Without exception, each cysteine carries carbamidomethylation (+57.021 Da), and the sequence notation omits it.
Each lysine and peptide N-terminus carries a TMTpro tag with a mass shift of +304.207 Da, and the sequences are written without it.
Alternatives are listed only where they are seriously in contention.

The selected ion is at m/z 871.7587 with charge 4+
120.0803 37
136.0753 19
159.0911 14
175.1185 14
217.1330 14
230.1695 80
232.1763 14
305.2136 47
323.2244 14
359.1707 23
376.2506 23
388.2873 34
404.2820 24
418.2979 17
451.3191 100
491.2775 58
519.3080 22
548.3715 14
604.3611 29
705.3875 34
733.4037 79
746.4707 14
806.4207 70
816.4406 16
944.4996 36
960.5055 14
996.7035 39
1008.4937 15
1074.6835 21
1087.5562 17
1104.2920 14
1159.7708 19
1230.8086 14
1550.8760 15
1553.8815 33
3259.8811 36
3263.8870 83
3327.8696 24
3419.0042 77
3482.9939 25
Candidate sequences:
1. ADLEM[Oxidation]QIESLKEELAYLKK (very high, 99%)
Precursor mass error: +0.1 ppm
Intensity explained: 38%
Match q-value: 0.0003
Fragment assignments: Y immonium 136.0753, cleaved tag 305.2136, b1 376.2506, y1 451.3191, b2 491.2775, b3 604.3611, b4 733.4037, b5-CH4SO 816.4406, b6-CH4SO 944.4996, y3 996.7035, b6 1008.4937, y4 1159.7708, y5 1230.8086

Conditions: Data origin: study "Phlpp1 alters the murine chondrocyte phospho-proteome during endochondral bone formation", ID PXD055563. organism=Mus musculus. Sample details: material: chondrocytes; extract: total protein (unenriched); fraction: 02. Proteolysis was carried out with trypsin. Acquisition was done on Orbitrap Fusion Lumos.